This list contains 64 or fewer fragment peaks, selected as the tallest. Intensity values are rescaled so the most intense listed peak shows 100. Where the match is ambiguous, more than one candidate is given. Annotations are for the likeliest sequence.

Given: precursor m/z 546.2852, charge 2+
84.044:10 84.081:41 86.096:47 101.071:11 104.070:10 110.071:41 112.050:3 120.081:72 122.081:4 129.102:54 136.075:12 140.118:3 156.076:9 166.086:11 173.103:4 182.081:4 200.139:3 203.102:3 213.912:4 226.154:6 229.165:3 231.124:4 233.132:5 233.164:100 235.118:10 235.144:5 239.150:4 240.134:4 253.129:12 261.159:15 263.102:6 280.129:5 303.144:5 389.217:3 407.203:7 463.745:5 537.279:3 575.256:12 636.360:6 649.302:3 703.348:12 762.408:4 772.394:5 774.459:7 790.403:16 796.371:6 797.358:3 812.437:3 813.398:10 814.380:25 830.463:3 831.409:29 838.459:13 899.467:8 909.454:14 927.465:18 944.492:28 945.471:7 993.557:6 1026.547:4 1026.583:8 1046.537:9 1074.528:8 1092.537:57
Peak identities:
  166.086 y1 +F
  280.129 y2 +N
  575.256 y5 +HGT
  703.348 y6 +K
  831.409 y7 +Q
  944.492 y8 +I
  261.159 b2 +FI
  389.217 b3 +Q
  812.437 b7
  463.745 b8++ +N
  263.102 y2-NH3
  813.398 y7-H2O
  814.380 y7-NH3
  407.203 y7-H2O++
  927.465 y8-NH3
  636.360 b5-H2O
  909.454 b8-NH3
  233.164 a2
  537.279 parent-H2O++
  84.044 Q-NH3 immonium
  84.081 K-NH3 immonium
  86.096 L/I immonium
  101.071 Q immonium
  110.071 H immonium
  120.081 F immonium
Best hit: FIQKHGTNF (very high)
Intensity explained: 61%
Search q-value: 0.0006
Protein: Phospholipase D1 (PLD1, Q13393)
Organism: Homo sapiens
Neutral mass: 1090.556 Da

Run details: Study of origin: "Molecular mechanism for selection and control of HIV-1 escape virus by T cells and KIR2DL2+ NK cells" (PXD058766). The study's record names Homo sapiens and Human immunodeficiency virus 1. Recorded for this sample: strain: CD4.221-C*12:02; material: B lymphoblastoid cells; treatment: HIV-1 NL4-3 infection; genotype: virus wild type; time: 3 days post infection; extract: HLA class I peptides (W6/32 immunoprecipitation); fraction: odd fraction pool. Protease treatment was omitted before the peptides were measured. The instrument used was Q Exactive HF.